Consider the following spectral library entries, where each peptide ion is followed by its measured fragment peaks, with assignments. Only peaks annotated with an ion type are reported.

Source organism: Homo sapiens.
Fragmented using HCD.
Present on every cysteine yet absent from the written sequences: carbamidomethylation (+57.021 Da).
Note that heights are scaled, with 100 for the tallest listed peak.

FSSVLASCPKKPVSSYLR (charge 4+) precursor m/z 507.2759
120.081 100 immonium F
133.043 2 immonium C(cam)
136.076 18 immonium Y
175.119 9 y1
207.113 25 a2
217.097 4 b2-H2O
235.108 11 b2
256.129 9 internal-SSV-H2O
274.140 5 internal-SSV
288.203 3 y2
300.192 2 internal-SVL
304.129 5 b3-H2O
354.251 3 internal-PKK
411.230 5 y7++
451.271 2 y3
475.279 4 y8++
498.269 6 y13+++
535.965 14 y14+++
538.300 2 y4
568.987 2 y15+++
569.322 3 y15+++ iso1
587.851 8 y10++
598.000 3 y16+++
625.330 8 y5
667.869 3 y11++
711.383 15 y12++
746.902 28 y13++
747.403 28 y13++ iso1
803.443 36 y14++
821.452 17 y7
852.978 3 y15++
853.479 4 y15++ iso1
949.550 3 y8
1174.694 3 y10
Certainty: 99%

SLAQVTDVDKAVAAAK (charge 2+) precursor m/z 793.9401
129.102 19 y1-H2O
130.086 10 y1-NH3
147.112 17 y1
171.113 4 internal-AV
173.128 100 a2
183.112 6 b2-H2O
200.102 54 internal-AQ
200.139 17 y2-H2O
201.122 92 b2
218.149 19 y2
228.133 7 internal-QV
244.128 3 internal-DK
254.149 8 b3-H2O
271.176 7 y3-H2O
272.159 40 b3
289.186 44 y3
299.170 10 internal-AQV
313.185 13 internal-LAQ
316.150 4 internal-VTD
360.222 26 y4
370.244 4 internal-KAVA
372.222 8 a4
382.207 9 b4-H2O
400.217 49 b4
431.176 4 internal-TDVD
436.763 3 y9++
459.290 14 y5
471.293 5 a5
481.278 4 b5-H2O
485.268 7 y10-H2O++
499.284 12 b5
530.326 19 y6
544.798 7 y11++
594.331 9 y12++
649.356 12 y13-H2O++
649.849 14 b13++
658.364 9 y13++
658.425 15 y7
676.366 6 b14-H2O++
685.372 4 b14++
693.881 11 y14++
773.447 20 y8
872.517 18 y9
970.517 7 y10-NH3
987.542 29 y10
1088.589 75 y11
1169.651 4 y12-H2O
1187.656 36 y12
1298.684 10 b13
1315.716 11 y13
1386.753 11 y14
Certainty: 99%

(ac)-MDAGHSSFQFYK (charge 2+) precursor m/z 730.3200
110.072 41 immonium H
120.081 100 immonium F
129.103 61 y1-H2O
130.087 23 y1-NH3
136.076 91 immonium Y
146.064 17 a1
147.113 50 y1
167.093 6 internal-GH-CO
174.059 23 b1
195.088 7 internal-GH
283.145 24 internal-FY-CO
289.086 53 b2
310.177 56 y2
311.139 17 internal-FY
332.128 5 a3
360.122 18 b3
369.152 5 internal-GHSS
450.197 6 internal-SSFQ
457.249 33 y3
513.246 7 y8-H2O++
522.252 43 y8++
526.209 23 a5
550.764 13 y9++
554.203 24 b5
568.283 6 y4-NH3
577.282 6 y10-H2O++
586.281 31 y10++
635.281 7 y11-NH3++
641.237 23 b6
643.794 23 y11++
644.294 26 y11++ iso1
710.254 6 b7-H2O
721.310 25 prec-H2O++
721.811 33 prec-NH3++
728.268 8 b7
732.372 7 y5
819.401 21 y6
857.332 16 b8-H2O
875.337 15 b8
906.440 79 y7
1003.398 54 b9
1043.500 26 y8
1100.517 31 y9
1122.474 7 a10
1132.452 5 b10-H2O
1150.460 37 b10
1286.576 7 y11
Certainty: 99%

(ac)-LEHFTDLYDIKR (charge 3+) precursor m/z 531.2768
110.071 23 immonium H
120.081 14 immonium F
128.107 19 a1
136.076 100 immonium Y
156.102 9 b1
158.092 5 y1-NH3
175.119 50 y1
208.653 15 y3++
221.129 2 internal-FT-CO
249.099 15 internal-EH-H2O
249.124 3 internal-FT
251.101 2 internal-YD-CO
257.140 8 internal-HF-CO
266.166 9 y4++
267.109 19 internal-EH
279.097 4 internal-YD
285.135 12 internal-HF
286.187 8 y2-NH3
303.214 25 y2
326.658 2 b5-H2O++
346.140 2 internal-FTD-H2O
347.697 13 y5++
364.150 2 internal-FTD
394.208 8 a3
396.165 2 internal-EHF-H2O
399.270 6 y3-NH3
404.193 2 b3-H2O
404.238 4 y6++
414.176 6 internal-EHF
416.298 50 y3
422.203 39 b3
436.560 4 y10+++
461.750 3 y7++
501.209 18 internal-HFTD
513.313 7 y4-H2O
514.297 6 y4-NH3
541.273 5 a4
569.272 23 b4
652.308 4 b5-H2O
654.335 6 y10++
670.316 6 b5
677.361 2 y5-NH3
694.388 65 y5
767.337 13 b6-H2O
785.347 74 b6
807.473 11 y6
898.432 10 b7
922.495 10 y7
1023.547 12 y8
Certainty: 99%